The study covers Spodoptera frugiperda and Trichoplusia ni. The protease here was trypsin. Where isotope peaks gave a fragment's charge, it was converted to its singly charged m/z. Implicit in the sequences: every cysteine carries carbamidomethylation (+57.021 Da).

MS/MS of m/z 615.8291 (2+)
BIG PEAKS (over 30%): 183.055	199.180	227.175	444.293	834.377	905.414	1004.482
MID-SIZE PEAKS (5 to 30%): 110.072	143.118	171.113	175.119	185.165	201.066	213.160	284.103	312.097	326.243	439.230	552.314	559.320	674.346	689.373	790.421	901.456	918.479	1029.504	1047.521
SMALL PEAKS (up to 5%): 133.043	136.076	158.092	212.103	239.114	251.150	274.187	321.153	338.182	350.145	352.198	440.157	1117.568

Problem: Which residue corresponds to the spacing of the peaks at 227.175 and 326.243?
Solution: That is a gap of 99.068, so it matches valine (V) (residue mass 99.068).

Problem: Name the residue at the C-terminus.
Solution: Arginine (R).

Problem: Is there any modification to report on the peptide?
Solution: None to report.

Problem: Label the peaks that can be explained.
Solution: y1 = 175.119, y2 = 274.187, y4 = 444.293, y5 = 559.320, y6 = 674.346, y7 = 834.377, y8 = 905.414, y9 = 1004.482, y10 = 1117.568, b2 = 227.175, b3 = 326.243, y1-NH3 = 158.092, a2 = 199.180, internal VA-CO = 143.118, internal VA = 171.113, internal LV-CO = 185.165, internal LV = 213.160, imm. C(cam) = 133.043

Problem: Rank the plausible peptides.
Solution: LLVACDDGLVR (0.99)

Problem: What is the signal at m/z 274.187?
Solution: The signal at m/z 274.187 is annotated y2: the last 2 residues (VR), charge 1+.

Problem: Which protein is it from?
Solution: Coronin (SFRICE_010396, A0A2H1UZY6, Spodoptera frugiperda), residues 1039 to 1049 (other genes whose proteins hold it: 1).

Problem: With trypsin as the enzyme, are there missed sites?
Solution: None were missed.